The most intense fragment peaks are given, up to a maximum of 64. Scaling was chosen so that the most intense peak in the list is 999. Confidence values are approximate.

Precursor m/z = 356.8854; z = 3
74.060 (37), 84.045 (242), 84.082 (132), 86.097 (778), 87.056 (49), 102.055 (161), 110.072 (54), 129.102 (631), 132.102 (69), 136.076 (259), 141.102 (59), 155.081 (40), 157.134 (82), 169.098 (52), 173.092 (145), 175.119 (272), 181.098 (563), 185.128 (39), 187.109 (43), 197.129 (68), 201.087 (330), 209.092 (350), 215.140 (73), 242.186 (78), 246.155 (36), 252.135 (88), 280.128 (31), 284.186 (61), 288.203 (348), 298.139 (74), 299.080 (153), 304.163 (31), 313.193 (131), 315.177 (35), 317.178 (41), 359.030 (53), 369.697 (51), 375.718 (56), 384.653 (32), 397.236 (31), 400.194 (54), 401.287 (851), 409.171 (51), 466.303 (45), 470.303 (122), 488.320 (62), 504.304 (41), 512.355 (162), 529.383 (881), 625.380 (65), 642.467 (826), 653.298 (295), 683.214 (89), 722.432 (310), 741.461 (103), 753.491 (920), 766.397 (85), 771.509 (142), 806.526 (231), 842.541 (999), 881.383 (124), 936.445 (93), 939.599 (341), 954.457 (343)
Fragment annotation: 175.119 is y1, 288.203 is y2, 401.287 is y3, 529.383 is y4, 642.467 is y5, 771.509 is y6, 842.541 is y7, 939.599 is y8, 470.303 is y8++, 298.139 is b3, 512.355 is y4-NH3, 209.092 is b2-H2O, 280.128 is b3-H2O, 409.171 is b4-H2O, 102.055 is a1, 141.102 is internal PA-CO, 169.098 is internal PA, 173.092 is internal AE-CO, 201.087 is internal AE, 242.186 is internal IK, 84.045 is immonium E-H2O, 84.082 is immonium K-NH3, 86.097 is immonium L/I
ID: EPAEIKIIR
Match probability: 0.99
Alternatives: n/a
Modifications: none; Monoisotopic mass: 1067.6339 Da; Precursor mass error: +0.4 ppm; Bonds covered: 8 of 8; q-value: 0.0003; Protein: Spartin (SPART, Q8N0X7); Location: 9-17; Taxon: Homo sapiens; Order not shown by the fragments: none

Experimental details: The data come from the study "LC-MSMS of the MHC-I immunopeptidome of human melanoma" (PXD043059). Derived from Homo sapiens. Sample details: extract: MHC class I immunoprecipitated peptides. The peptides under study were measured in the absence of a protease digestion step. MS/MS acquired on orbitrap.